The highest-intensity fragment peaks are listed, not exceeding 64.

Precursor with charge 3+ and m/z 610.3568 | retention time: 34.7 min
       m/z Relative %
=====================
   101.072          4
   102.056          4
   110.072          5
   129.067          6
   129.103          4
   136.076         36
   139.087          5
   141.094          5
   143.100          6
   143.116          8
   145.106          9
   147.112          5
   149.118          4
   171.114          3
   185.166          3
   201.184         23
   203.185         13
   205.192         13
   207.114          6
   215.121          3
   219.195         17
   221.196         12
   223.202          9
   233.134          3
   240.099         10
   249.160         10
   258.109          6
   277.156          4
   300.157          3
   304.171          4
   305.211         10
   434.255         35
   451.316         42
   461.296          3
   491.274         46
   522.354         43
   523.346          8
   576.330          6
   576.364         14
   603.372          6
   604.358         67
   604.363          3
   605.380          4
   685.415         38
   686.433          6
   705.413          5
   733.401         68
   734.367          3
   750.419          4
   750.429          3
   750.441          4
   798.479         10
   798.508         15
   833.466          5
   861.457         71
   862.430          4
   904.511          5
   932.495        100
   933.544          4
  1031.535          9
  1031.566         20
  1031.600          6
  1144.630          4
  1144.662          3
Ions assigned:
451.316	y1
522.354	y2
685.415	y3
798.508	y4
434.255	b1
491.274	b2
604.363	b3
733.401	b4
861.457	b5
932.495	b6
1031.566	b7
1144.662	b8
576.364	a3
833.466	a5
604.358	precursor-H2O^3
143.116	internal GL-CO
171.114	internal GL
240.099	internal EQ-H2O
249.160	internal LY-CO
258.109	internal EQ
277.156	internal LY
300.157	internal GLE
101.072	Q immonium
102.056	E immonium
136.076	Y immonium
305.211	intact tag
Leading candidate: (+304.21)-EGLEQAVLYAK(+304.21) (almost certain)
Elemental formula: C69[13C]14H137N19[15N]2O24 | Monoisotopic mass: 1828.0556 Da | Precursor error: -3.8 ppm | Bonds covered: 10 of 10 | Stretches of unproven order: none

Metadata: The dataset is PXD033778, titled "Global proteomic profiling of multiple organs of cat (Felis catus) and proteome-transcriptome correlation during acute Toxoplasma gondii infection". Organism of origin: Felis catus. Sample conditions: time: 7 days post-infection. Digestion enzyme: trypsin. The instrument was TripleTOF 5600.